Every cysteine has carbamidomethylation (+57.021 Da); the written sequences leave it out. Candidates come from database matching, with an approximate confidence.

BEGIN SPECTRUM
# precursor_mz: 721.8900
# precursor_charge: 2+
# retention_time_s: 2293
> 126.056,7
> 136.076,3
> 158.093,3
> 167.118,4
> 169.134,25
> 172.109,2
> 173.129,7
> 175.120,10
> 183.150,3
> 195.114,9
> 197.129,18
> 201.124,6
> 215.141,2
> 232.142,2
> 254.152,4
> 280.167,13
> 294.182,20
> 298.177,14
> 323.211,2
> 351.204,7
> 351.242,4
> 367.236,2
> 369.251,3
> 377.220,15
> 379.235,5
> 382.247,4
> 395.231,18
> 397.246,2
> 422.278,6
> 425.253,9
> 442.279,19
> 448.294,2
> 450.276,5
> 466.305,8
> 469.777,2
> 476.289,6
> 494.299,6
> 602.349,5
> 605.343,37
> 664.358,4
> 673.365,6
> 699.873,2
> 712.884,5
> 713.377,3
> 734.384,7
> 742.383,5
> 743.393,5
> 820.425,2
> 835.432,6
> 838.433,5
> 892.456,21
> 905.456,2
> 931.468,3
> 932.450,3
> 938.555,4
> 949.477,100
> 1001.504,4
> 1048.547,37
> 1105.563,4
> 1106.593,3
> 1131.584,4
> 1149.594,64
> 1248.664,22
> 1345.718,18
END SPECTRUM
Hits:
1. PPVTVGGTEYPLGR: confident
Mods: none
Matched intensity: 86%
Protein: Protein-arginine deiminase type-1 (PADI1, Q9ULC6)
Position in protein: 416-429
Organism: Homo sapiens
Measured neutral mass: 1441.765 Da
Stretches of unproven order: P11-L12
Fragment annotation: immonium Y = 136.076 | y1-NH3 = 158.093 | a2 = 167.118 | int(PV-CO) = 169.134 | int(VT-CO) = 173.129 | y1 = 175.120 | b2 = 195.114 | int(PV) = 197.129 | int(VT) = 201.124 | y2 = 232.142 | int(PVT-H2O) = 280.167 | b3 = 294.182 | int(PVT) = 298.177 | a4 = 367.236 | b4-H2O = 377.220 | b4 = 395.231 | int(PVTV) = 397.246 | y4-NH3 = 425.253 | y4 = 442.279 | a5 = 466.305 | b5-H2O = 476.289 | b5 = 494.299 | y5 = 605.343 | y13-H2O++ = 664.358 | y13++ = 673.365 | parent-H2O++ = 712.884 | parent-NH3++ = 713.377 | y6 = 734.384 | b9-H2O = 820.425 | y7 = 835.432 | b9 = 838.433 | y8 = 892.456 | y9-H2O = 931.468 | y9-NH3 = 932.450 | y9 = 949.477 | b10 = 1001.504 | y10 = 1048.547 | y11-H2O = 1131.584 | y11 = 1149.594 | y12 = 1248.664 | y13 = 1345.718

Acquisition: The sample was taken from Homo sapiens. Spectra were acquired by HCD fragmentation.